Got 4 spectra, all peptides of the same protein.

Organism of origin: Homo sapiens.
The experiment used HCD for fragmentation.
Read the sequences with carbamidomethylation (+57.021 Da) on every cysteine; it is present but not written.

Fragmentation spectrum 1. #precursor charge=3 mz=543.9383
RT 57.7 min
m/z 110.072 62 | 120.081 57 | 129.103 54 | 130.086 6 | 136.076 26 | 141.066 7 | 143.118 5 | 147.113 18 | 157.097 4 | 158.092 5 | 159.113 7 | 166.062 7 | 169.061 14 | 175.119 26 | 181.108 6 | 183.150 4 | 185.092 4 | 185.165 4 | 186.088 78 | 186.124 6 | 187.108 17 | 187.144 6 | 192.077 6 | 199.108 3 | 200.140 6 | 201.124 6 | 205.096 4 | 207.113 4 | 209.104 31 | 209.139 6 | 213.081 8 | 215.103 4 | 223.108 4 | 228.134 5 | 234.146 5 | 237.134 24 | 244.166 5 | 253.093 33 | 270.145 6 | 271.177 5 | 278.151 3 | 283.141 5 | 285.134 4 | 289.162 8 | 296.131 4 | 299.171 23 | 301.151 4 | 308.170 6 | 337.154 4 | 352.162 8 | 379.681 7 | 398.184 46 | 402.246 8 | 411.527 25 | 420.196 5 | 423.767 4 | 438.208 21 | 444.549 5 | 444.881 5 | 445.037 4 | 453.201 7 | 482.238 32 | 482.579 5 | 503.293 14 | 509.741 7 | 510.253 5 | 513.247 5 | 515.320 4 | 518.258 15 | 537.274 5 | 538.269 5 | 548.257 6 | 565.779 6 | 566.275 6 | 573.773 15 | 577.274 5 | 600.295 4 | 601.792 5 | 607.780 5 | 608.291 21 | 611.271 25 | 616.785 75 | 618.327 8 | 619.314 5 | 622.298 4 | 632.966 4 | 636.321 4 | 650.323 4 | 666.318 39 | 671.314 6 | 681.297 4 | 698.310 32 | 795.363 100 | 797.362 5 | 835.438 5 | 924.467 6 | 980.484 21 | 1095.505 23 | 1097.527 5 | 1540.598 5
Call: ANIVHDGKPSEGSYR 0.99
Labelled peaks: imm. H = 110.072, imm. Y = 136.076, int. PS-CO = 157.097, a2 = 158.092, b2-NH3 = 169.061, y1 = 175.119, int. PS = 185.092, b2 = 186.088, int. GK = 186.124, int. NI-CO = 200.140, int. VH-CO = 209.139, int. NI = 228.134, int. VH = 237.134, int. HD = 253.093, a3 = 271.177, b3 = 299.171, int. DGK = 301.151, int. VHD = 352.162, y7 2+ = 398.184, int. HDGK = 438.208, y12 3+ = 444.549, y12 3+ M+1 = 444.881, y4 = 482.238, parent-NH3 3+ = 538.269, y10 2+ = 548.257, b11-H2O 2+ = 565.779, b11-NH3 2+ = 566.275, y11-H2O 2+ = 607.780, y5 = 611.271, y11 2+ = 616.785, b6 = 650.323, y12 2+ = 666.318, y6 = 698.310, y7 = 795.363, b8 = 835.438, y9 = 980.484, y10 = 1095.505

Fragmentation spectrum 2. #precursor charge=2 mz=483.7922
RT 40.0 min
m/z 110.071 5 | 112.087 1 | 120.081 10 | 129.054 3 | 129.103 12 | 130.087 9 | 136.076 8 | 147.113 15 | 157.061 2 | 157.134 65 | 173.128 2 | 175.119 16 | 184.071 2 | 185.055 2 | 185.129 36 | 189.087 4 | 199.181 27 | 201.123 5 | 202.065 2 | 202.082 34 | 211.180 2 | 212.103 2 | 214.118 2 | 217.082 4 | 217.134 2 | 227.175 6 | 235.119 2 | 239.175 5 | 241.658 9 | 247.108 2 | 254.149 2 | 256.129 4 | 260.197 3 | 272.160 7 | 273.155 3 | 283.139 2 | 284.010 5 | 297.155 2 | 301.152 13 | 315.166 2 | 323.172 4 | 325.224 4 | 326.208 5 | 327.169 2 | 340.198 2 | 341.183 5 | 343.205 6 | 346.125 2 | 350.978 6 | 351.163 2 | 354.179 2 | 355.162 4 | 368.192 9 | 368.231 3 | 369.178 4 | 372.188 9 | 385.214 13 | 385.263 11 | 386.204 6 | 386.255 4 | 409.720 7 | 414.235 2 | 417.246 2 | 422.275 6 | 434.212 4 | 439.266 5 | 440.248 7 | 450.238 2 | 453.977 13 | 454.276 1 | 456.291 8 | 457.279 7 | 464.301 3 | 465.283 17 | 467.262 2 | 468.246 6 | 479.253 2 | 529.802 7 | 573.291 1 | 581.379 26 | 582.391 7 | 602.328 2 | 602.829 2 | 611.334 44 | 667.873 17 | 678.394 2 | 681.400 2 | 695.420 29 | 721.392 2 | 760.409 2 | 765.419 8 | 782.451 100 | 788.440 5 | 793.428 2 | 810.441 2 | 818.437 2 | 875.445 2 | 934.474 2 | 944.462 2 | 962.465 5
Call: ALSNVPPLR 0.99
Labelled peaks: imm. R-NH3 = 112.087, a2 = 157.134, int. LS-CO = 173.128, y1 = 175.119, int. SN-H2O = 184.071, b2 = 185.129, int. LS = 201.123, int. SN = 202.082, int. NV = 214.118, y4 2+ = 241.658, b3-H2O = 254.149, b3 = 272.160, int. SNV-H2O = 283.139, int. LSN-H2O = 297.155, int. SNV = 301.152, int. LSN = 315.166, b4-H2O = 368.192, y3-NH3 = 368.231, b4-NH3 = 369.178, b4 = 386.204, int. LSNV = 414.235, y8-H2O 2+ = 439.266, y4-H2O = 464.301, y4-NH3 = 465.283, b5-H2O = 467.262, b5-NH3 = 468.246, y5 = 581.379, y6-NH3 = 678.394, y6 = 695.420, y7-NH3 = 765.419, y7 = 782.451

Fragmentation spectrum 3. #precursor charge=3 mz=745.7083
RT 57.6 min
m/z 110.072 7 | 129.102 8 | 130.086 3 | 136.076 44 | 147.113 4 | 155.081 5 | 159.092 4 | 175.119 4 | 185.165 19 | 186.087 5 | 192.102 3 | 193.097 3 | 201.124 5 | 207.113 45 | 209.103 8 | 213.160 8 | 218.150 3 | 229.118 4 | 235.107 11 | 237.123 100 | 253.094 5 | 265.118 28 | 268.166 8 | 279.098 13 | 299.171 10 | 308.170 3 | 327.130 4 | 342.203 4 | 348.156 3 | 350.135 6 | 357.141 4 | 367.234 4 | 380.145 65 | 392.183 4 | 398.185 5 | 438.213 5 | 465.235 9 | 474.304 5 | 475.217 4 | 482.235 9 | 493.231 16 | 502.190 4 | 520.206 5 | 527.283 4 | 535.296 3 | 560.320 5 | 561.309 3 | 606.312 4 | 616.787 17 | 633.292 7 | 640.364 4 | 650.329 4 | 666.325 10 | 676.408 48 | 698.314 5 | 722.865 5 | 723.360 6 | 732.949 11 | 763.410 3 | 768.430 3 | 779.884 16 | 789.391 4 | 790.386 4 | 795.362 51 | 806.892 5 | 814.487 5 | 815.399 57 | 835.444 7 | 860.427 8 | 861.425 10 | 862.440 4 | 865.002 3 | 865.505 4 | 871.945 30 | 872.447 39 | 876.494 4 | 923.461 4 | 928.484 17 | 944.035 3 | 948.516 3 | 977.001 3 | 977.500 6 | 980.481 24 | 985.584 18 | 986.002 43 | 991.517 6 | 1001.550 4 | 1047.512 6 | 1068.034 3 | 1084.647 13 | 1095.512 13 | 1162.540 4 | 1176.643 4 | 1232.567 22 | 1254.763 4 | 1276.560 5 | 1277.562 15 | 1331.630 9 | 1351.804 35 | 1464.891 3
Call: TYDLIANIVHDGKPSEGSYR 0.99
Labelled peaks: imm. H = 110.072, imm. Y = 136.076, y1 = 175.119, int. IV-CO = 185.165, int. AN = 186.087, int. DL-CO = 201.124, int. IV = 213.160, int. DL = 229.118, a2 = 237.123, int. HD = 253.094, b2 = 265.118, int. YD = 279.098, int. IAN = 299.171, int. DLI = 342.203, b3 = 380.145, int. YDL = 392.183, y7 2+ = 398.185, int. HDGK = 438.213, a4 = 465.235, b4-H2O = 475.217, y4 = 482.235, b4 = 493.231, b5 = 606.312, y11 2+ = 616.787, y12 2+ = 666.325, y6 = 698.314, y13 2+ = 722.865, y13 2+ M+1 = 723.360, y14 2+ = 779.884, y7 = 795.362, y15-NH3 2+ = 806.892, y15 2+ = 815.399, y16 2+ = 871.945, y16 2+ M+1 = 872.447, y8 = 923.461, y17 2+ = 928.484, y18-H2O 2+ = 977.001, y18-H2O 2+ M+1 = 977.500, y9 = 980.481, y18 2+ = 986.002, y10 = 1095.512, y11 = 1232.567, y12 = 1331.630

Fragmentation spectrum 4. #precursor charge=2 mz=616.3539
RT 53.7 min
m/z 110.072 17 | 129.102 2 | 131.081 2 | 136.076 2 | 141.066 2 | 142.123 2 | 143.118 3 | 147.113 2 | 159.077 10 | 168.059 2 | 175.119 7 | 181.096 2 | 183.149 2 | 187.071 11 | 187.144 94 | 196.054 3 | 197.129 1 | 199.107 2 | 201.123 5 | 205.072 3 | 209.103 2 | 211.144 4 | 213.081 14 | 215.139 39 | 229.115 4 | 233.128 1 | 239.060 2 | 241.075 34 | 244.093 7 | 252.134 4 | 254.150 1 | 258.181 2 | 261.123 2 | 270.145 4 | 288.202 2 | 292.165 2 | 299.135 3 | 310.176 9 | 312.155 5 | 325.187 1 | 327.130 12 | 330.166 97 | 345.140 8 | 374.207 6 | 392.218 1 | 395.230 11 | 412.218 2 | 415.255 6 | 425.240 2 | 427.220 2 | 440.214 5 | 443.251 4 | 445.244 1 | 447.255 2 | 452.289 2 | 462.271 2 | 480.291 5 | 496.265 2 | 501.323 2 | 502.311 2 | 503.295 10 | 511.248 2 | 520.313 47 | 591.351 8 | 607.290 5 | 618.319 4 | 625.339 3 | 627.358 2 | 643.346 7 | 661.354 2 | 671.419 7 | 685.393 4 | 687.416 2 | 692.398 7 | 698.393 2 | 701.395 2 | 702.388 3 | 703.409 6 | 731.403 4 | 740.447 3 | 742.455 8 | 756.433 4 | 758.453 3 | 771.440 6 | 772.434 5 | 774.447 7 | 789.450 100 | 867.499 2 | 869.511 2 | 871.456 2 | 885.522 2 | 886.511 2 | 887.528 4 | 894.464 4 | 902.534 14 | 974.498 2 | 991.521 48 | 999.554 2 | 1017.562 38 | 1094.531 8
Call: TLDLPTAPLYK 0.99
Labelled peaks: y1-H2O = 129.102, imm. Y = 136.076, y1 = 147.113, int. PT-H2O = 181.096, int. LP-CO = 183.149, a2 = 187.144, b2-H2O = 197.129, int. PT = 199.107, int. LP = 211.144, b2 = 215.139, int. PTA-H2O = 252.134, int. PTA = 270.145, y2-H2O = 292.165, y2 = 310.176, b3-H2O = 312.155, b3 = 330.166, int. PLY = 374.207, y7 2+ = 395.230, a4 = 415.255, b4-H2O = 425.240, int. DLPT = 427.220, b4 = 443.251, int. APLY = 445.244, y4 = 520.313, y5 = 591.351, int. PTAPLY = 643.346, y6 = 692.398, y7-H2O = 771.440, y7 = 789.450, y8 = 902.534, y9-H2O = 999.554, y9 = 1017.562

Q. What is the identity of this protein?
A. Ubiquitin carboxyl-terminal hydrolase 39 (USP39, Q53GS9).

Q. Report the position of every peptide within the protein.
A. ALSNVPPLR (242-250), TLDLPTAPLYK (392-402), TYDLIANIVHDGKPSEGSYR (496-515), ANIVHDGKPSEGSYR (501-515).

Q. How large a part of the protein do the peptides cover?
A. covered=40; length=565 residues; coverage=7%